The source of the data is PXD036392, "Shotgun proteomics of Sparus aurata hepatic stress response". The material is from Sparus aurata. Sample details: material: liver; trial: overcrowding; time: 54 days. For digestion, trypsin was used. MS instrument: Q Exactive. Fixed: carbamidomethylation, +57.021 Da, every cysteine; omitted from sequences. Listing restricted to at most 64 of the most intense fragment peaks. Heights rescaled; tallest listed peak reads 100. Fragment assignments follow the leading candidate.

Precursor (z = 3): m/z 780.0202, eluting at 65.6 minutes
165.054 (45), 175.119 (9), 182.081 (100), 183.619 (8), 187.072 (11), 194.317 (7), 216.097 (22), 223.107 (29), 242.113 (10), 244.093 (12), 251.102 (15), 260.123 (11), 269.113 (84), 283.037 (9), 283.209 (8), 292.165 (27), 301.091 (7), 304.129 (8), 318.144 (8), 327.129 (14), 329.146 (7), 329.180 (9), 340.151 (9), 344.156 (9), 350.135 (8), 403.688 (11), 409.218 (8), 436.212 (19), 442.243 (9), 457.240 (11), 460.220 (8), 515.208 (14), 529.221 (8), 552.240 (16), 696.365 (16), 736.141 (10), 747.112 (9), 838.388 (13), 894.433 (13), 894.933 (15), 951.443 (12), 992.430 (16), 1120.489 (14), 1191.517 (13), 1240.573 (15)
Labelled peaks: y1 +Y = 182.081; y2 +S = 269.113; y3 +A = 340.151; b2 +GE = 187.072; b3 +Y = 350.135; b8 2+ = 403.688; b10 +AD = 992.430; b11 +Q = 1120.489; b12 +A = 1191.517; y2-H2O = 251.102; b4-H2O = 460.220; b11-NH3 2+ = 552.240; SQ internal = 216.097; PSG internal = 242.113; DQ internal = 244.093; TAS internal = 260.123; YK internal = 292.165; PSGS internal = 329.146; QSL internal = 329.180; SQQ internal = 344.156; QQSL internal = 457.240; PSGSAD internal = 515.208
Putative IDs:
1) GEYKPSGSADQASQQSLYTASY: 90%
Modified residues: none; Error: -0.4 ppm; Share of listed intensity explained: 60%; Bond coverage: 9 of 21; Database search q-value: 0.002; Protein: Fructose-bisphosphate aldolase B (aldob, P53447); Organism: Sparus aurata; Neutral mass: 2337.039 Da; Termini: one end was not made by the enzyme